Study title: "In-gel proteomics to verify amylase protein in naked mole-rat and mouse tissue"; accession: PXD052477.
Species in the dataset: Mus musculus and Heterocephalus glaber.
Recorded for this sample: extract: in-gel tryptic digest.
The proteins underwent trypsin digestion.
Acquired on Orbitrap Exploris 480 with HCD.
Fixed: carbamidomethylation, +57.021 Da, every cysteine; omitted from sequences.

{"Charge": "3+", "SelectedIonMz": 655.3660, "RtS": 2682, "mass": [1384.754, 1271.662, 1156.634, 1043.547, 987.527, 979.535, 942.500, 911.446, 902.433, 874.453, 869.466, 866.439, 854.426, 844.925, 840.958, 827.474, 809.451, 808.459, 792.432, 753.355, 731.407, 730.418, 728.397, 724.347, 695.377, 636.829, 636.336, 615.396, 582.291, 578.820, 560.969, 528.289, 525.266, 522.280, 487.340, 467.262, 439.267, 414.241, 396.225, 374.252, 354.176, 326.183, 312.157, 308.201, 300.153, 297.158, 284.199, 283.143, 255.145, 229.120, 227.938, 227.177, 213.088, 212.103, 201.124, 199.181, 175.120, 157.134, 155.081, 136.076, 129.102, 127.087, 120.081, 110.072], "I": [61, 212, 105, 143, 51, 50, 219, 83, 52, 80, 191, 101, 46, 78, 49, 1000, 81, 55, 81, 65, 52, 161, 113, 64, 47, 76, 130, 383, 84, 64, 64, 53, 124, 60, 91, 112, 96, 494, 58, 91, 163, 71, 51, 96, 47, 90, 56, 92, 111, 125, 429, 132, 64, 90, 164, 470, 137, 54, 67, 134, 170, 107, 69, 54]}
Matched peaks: 175.12 [y1 +R], 374.25 [y3 +AK], 487.34 [y4 +L], 615.40 [y6 +GA], 308.20 [y6^2], 730.42 [y7 +D], 827.47 [y8 +P], 414.24 [y8^2], 942.50 [y9 +D], 1043.55 [y10 +T], 522.28 [y10^2], 1156.63 [y11 +L], 578.82 [y11^2], 1271.66 [y12 +N(deam)], 636.34 [y12^2], 1384.75 [y13 +I], 728.40 [y14^2 +A], 792.43 [y16^2 +GA], 840.96 [y17^2 +P], 560.97 [y17^3], 869.47 [y18^2 +G], 227.18 [b2 +LL], 284.20 [b3 +G], 808.46 [b9], 199.18 [a2], 127.09 [int. GP-CO], 155.08 [int. GP], 201.12 [int. IN(deam)-CO], 212.10 [int. GPG], 213.09 [int. DP], 229.12 [int. IN(deam)], 283.14 [int. GPGA], 297.16 [int. PGAA], 525.27 [int. PGAAIN(deam)]
Rank 1: LLGPGAAIN(deam)LTDPDGALAKR
Conf.: near certain, 99%
Other contenders: n/a
Theoretical neutral mass: 1963.0738 Da | Precursor error: +1.2 ppm | Matched intensity: 68% | Backbone bonds with an ion: 15 of 19 | Protein match: Dynactin subunit 2 (Dctn2, A0AAX6RJY0) | Protein's organism: Heterocephalus glaber